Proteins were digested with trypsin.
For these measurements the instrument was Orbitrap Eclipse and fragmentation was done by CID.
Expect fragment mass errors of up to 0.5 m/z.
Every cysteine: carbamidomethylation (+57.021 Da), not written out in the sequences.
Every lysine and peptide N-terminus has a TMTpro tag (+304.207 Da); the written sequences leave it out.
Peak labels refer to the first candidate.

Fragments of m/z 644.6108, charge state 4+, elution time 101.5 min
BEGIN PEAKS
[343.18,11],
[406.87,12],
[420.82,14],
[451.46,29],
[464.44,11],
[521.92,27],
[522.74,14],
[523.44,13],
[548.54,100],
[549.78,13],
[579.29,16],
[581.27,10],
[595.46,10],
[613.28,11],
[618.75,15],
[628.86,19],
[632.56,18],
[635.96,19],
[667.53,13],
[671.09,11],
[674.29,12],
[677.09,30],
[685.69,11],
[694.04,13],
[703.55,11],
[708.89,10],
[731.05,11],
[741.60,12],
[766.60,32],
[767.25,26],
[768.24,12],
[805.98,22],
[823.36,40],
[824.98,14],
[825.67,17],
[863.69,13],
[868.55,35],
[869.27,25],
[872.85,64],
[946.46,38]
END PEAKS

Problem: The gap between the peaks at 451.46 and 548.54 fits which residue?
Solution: The spacing comes out at 97.08. That corresponds to proline (P), residue mass 97.05.

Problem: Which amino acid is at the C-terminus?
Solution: K, that is, lysine.

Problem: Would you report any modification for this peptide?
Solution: None.

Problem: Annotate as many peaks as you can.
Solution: 548.54: y2, 872.85: b13²⁺, 823.36: b12²⁺, 946.46: b14²⁺, 868.55: y12²⁺, 766.60: b11²⁺, 451.46: y1, 521.92: b7²⁺, 824.98: y11²⁺, 420.82: b5²⁺, 863.69: b13-H2O²⁺, 694.04: y9²⁺, 703.55: b4, 464.44: b6²⁺, 708.89: b10²⁺, 595.46: b8²⁺

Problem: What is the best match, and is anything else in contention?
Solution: VLEGHSDFINDLVFHPK
Confidence: almost certain